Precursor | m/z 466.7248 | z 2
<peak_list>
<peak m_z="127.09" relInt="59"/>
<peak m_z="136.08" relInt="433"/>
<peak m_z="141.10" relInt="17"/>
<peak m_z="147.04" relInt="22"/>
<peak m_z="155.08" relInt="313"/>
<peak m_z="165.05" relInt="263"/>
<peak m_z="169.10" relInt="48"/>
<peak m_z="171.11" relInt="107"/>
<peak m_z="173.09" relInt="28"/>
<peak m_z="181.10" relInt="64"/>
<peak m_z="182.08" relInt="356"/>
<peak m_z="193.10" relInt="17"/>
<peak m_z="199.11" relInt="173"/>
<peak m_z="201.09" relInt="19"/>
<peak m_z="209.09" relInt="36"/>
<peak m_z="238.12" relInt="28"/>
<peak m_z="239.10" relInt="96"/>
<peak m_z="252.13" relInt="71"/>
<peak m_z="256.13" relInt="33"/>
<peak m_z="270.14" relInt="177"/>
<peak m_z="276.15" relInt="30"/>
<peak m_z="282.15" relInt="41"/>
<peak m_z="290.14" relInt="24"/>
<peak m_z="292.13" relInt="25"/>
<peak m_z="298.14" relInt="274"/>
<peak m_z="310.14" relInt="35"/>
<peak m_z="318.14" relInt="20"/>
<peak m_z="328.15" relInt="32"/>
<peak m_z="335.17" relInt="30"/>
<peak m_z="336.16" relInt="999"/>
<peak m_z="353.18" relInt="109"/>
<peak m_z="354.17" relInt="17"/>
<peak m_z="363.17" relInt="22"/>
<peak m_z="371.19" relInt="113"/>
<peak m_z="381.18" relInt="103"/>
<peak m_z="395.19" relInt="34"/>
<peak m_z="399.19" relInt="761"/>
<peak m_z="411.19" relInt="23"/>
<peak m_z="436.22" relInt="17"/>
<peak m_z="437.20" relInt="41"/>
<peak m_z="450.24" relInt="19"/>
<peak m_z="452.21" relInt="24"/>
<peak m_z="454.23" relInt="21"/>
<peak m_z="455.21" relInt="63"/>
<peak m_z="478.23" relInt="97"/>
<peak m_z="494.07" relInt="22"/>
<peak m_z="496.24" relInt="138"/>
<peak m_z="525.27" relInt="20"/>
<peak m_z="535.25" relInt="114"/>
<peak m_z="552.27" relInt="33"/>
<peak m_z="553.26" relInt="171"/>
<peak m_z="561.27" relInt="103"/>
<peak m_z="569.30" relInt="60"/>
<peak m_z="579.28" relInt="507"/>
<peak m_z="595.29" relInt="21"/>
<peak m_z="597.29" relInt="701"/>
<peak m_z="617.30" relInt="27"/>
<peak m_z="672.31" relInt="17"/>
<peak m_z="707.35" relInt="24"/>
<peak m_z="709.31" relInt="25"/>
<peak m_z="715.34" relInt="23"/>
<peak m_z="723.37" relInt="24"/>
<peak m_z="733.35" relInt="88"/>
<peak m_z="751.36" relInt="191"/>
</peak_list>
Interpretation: TPAEPTPGY
Confidence: 0.95
Molecular formula: C42H61N9O15 | Calculated monoisotopic mass: 931.4287 Da | Matched intensity: 82% | Bonds covered: 7 of 8 | From protein: Tuberin (TSC2, P49815) | Location: 1780-1788 | Protein's organism: Homo sapiens | Observed mass: 931.435 Da
Peak identities: [(182.08, "y1"), (239.10, "y2"), (336.16, "y3"), (437.20, "y4"), (199.11, "b2"), (270.14, "b3"), (399.19, "b4"), (496.24, "b5"), (597.29, "b6"), (751.36, "b8"), (318.14, "y3-H2O"), (181.10, "b2-H2O"), (252.13, "b3-H2O"), (381.18, "b4-H2O"), (478.23, "b5-H2O"), (579.28, "b6-H2O"), (733.35, "b8-H2O"), (171.11, "a2"), (371.19, "a4"), (723.37, "a8"), (127.09, "internal-PG-CO"), (141.10, "internal-PA-CO"), (155.08, "internal-PG"), (169.10, "internal-PA"), (173.09, "internal-AE-CO"), (201.09, "internal-AE"), (238.12, "internal-TPG-H2O"), (256.13, "internal-TPG"), (298.14, "internal-PAE"), (310.14, "internal-EPT-H2O"), (328.15, "internal-EPT"), (353.18, "internal-PTPG"), (395.19, "internal-PAEP"), (136.08, "imm Y")]

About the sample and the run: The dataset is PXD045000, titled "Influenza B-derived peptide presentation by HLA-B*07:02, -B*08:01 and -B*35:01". Derived from Homo sapiens. The study identifies influenza B virus peptides presented by HLA-B*07:02, -B*08:01 and -B*35:01, using C1R B-lymphoblastoid cells transfected with each allele, infected with influenza B or left uninfected, and profiling HLA class I immunopeptidomes. This deposit holds the uninfected C1R.B*07:02 and C1R.B*35:01 samples, each split into 9 peptide fraction pools. Conditions of this sample: strain: C1R.B*35:01; material: B-lymphoblastoid cells; genotype: transfected with HLA-B*35:01; treatment: uninfected; extract: HLA class I peptides immunopurified with W6/32 antibody; fraction: pool 7. Note that the peptides were measured with no protease digestion. The data come from Q Exactive.